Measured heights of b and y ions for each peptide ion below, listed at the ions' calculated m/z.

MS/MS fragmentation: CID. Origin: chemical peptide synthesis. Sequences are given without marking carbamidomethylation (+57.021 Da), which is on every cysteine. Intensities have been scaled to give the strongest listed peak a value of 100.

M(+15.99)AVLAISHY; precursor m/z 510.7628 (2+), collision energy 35
182.081 8 y1
219.080 28 b2
295.650 5 y5^2
318.148 69 b3
319.140 14 y2
406.172 35 y3
420.226 44 b8^2
431.232 15 b4
437.245 2 y8^2
502.269 27 b5
519.256 19 y4
590.293 45 y5
615.353 14 b6
702.385 4 b7
703.377 100 y6
802.446 33 y7
839.444 10 b8
873.483 3 y8

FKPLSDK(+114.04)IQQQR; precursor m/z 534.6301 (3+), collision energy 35
276.171 10 b2
303.178 1 y2
431.236 3 y3
457.762 2 y6^2
465.756 2 b7^2
515.275 7 y7^2
522.298 3 b8^2
559.295 8 y4
586.327 2 b9^2
663.860 100 y10^2
672.379 2 y5
688.366 1 b6
714.386 1 b11^2
727.907 1 y11^2

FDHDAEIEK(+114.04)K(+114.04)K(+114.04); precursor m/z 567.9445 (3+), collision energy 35
258.098 2 b4^2
261.156 21 y1
263.103 4 b2
358.138 3 b6^2
373.219 27 y3^2
400.162 14 b3
414.680 6 b7^2
437.741 14 y4^2
479.201 4 b8^2
494.283 24 y5^2
503.294 37 y2
515.188 8 b4
558.804 100 y6^2
586.226 6 b5
594.323 6 y7^2
600.270 21 b9^2
651.836 11 y8^2
715.268 30 b6
720.365 33 y9^2
721.339 44 b10^2
745.432 25 y3
777.879 6 y10^2
828.352 21 b7
874.474 9 y4
957.395 15 b8
987.558 1 y5

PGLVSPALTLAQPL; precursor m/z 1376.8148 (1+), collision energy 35
454.266 1 b5
551.319 1 b6
622.356 3 b7
735.440 9 b8
836.488 6 b9
923.556 5 y9
949.572 11 b10
1010.588 2 y10
1020.609 18 b11
1148.667 100 b12
1245.720 6 b13

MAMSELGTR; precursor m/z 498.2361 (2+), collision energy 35
175.119 18 y1
203.085 29 b2
223.640 3 y4^2
276.167 6 y2
288.161 3 y5^2
333.188 36 y3
334.125 19 b3
397.197 23 y7^2
421.157 6 b4
432.716 3 y8^2
446.272 26 y4
550.200 10 b5
575.315 19 y5
662.347 60 y6
663.284 28 b6
720.305 4 b7
793.387 100 y7
821.353 4 b8
864.424 21 y8

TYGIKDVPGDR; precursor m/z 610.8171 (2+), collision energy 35
175.119 6 y1
265.118 25 b2
322.140 55 b3
347.167 3 y3
389.211 1 b7^2
393.709 18 y7^2
435.224 19 b4
444.220 74 y4
450.251 9 y8^2
478.762 71 y9^2
543.289 100 y5
560.293 18 y10^2
563.319 4 b5
658.315 94 y6
678.346 43 b6
777.414 31 b7
786.410 96 y7
874.467 1 b8
899.495 7 y8
956.516 31 y9
1046.515 17 b10

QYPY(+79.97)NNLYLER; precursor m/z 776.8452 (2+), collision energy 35
292.129 1 b2
304.162 1 y2
417.246 4 y3
580.309 6 y4
631.284 100 y9^2
693.393 1 y5
712.816 3 y10^2
807.436 1 y6
921.479 1 y7
1261.561 8 y9

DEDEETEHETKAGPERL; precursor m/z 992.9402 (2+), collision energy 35
288.203 4 y2
360.104 3 b3
417.246 1 y3
489.146 3 b4
514.298 12 y4
569.304 7 y10^2
571.320 52 y5
608.218 5 b10^2
618.189 6 b5
642.357 52 y6
684.349 26 y12^2
719.237 3 b6
736.295 3 b13^2
748.871 13 y13^2
770.452 37 y7
813.392 86 y14^2
848.279 4 b7
849.342 3 b15^2
870.905 35 y15^2
871.500 100 y8
927.393 44 b16^2
935.427 95 y16^2
985.338 33 b8
1000.542 18 y9
1114.381 43 b9
1137.601 63 y10
1215.428 18 b10
1266.644 14 y11
1343.523 20 b11
1367.691 19 y12
1414.560 8 b12
1471.582 6 b13
1496.734 4 y13
1697.677 4 b15